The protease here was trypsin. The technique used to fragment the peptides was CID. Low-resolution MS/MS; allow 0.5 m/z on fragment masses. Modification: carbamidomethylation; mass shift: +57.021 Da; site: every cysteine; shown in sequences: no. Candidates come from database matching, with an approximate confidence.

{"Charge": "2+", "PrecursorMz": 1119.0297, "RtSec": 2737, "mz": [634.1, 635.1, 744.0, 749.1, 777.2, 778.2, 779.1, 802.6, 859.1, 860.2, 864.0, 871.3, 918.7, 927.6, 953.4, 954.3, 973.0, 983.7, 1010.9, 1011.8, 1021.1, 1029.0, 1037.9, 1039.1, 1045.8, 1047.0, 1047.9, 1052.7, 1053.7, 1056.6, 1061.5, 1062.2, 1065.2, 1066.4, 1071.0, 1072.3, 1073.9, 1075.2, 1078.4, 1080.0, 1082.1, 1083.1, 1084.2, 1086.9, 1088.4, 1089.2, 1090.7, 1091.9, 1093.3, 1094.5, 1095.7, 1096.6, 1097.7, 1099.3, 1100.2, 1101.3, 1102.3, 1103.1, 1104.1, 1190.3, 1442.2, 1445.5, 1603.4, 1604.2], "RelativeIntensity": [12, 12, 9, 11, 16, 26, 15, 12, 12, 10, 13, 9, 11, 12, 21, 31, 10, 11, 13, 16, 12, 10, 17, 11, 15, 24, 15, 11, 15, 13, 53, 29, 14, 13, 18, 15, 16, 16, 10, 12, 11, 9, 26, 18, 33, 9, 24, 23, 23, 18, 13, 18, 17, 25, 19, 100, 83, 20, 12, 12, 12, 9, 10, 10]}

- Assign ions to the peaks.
  y17(2+): 983.7
y19(2+) +GV: 1061.5
b17(2+): 954.3

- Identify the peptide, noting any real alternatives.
    DGVLICHHDVNLDDTSDIAK | confident, 99%

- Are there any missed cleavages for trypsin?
  No missed sites.